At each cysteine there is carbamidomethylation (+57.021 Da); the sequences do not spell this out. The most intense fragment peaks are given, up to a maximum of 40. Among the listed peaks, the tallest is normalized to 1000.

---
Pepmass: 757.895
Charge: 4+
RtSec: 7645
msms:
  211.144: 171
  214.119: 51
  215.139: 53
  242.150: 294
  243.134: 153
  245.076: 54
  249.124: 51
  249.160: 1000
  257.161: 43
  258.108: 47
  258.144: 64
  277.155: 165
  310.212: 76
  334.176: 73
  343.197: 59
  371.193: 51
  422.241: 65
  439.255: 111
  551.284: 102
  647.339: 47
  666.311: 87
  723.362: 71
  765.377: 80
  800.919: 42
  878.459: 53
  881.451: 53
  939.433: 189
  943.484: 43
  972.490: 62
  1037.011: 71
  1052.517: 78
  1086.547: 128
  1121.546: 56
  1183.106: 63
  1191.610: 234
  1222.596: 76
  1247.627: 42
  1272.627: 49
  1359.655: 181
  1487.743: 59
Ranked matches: {"YIGALEPIVEVDELKHTNELVDEFQK": "99%"}
PTMs: none; Monoisotopic mass: 3027.5441 Da; Share of listed intensity explained: 84%; Residues whose order the peaks leave open: Y1-I2, A4-E6, P7-I8, V11-E13, N18-E19, F24-K26
Peak assignments:
internal-PI	211.144
internal-LE-CO	215.139
internal-IGA	242.150
internal-LE	243.134
internal-DE	245.076
a2	249.160
y2-H2O	257.161
y2-NH3	258.144
b2	277.155
internal-PIV	310.212
b3	334.176
internal-GALE	371.193
y3	422.241
internal-EPIV	439.255
y4	551.284
b6	647.339
y5	666.311
y6	765.377
y13++	800.919
y7	878.459
y16++	972.490
y17++	1037.011
y18++	1086.547
y9	1121.546
y20-NH3++	1183.106
y20++	1191.610
y10	1222.596
y21-NH3++	1247.627
y11	1359.655
y12	1487.743

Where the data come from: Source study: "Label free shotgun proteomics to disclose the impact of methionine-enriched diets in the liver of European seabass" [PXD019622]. Sample origin: Dicentrarchus labrax. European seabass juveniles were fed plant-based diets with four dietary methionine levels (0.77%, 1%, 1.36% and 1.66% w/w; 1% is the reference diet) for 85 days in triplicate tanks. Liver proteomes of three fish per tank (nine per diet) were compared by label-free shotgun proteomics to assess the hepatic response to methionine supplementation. Conditions of this sample: material: liver; time: 85 days of feeding. Digestion: trypsin. Spectra were acquired on Q Exactive.